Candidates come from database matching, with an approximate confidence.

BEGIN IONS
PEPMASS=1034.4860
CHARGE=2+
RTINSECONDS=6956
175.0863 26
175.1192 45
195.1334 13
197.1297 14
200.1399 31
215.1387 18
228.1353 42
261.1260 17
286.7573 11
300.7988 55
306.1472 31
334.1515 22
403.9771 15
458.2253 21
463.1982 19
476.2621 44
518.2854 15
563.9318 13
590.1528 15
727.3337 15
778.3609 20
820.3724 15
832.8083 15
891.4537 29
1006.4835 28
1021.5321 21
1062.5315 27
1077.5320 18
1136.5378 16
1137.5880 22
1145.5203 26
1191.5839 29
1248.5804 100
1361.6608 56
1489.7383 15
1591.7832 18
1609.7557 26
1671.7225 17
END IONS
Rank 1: SAFADSQLGNADLEMTLER
Confidence: 0.99
Lower-ranked matches: none
Elemental formula: C86H138N24O33S
Calculated mass: 2066.9579 Da
Mass error: -0.2 ppm
Backbone bonds with an ion: 11 of 18
Taxon: Rattus norvegicus
Residues whose order the peaks leave open: S1-F3, A4-S6, E14-M15, T16-E18
What each peak is: y1 at 175.1192 | TL internal at 215.1387 | b3 at 306.1472 | y4 at 518.2854 | y6 at 778.3609 | b8 at 820.3724 | y7 at 891.4537 | y8 at 1006.4835 | y9 at 1077.5320 | y10 at 1191.5839 | y11 at 1248.5804 | y12 at 1361.6608 | y13 at 1489.7383

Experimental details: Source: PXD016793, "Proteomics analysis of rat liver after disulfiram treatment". The sample is from Rattus norvegicus. The sample: strain: Sprague-Dawley; material: liver; treatment: disulfiram; dose: 100 mg/kg body weight; medium: standard diet; time: 12 weeks. The proteins were cleaved with trypsin. Fragmentation was carried out by HCD, with Q Exactive as the instrument.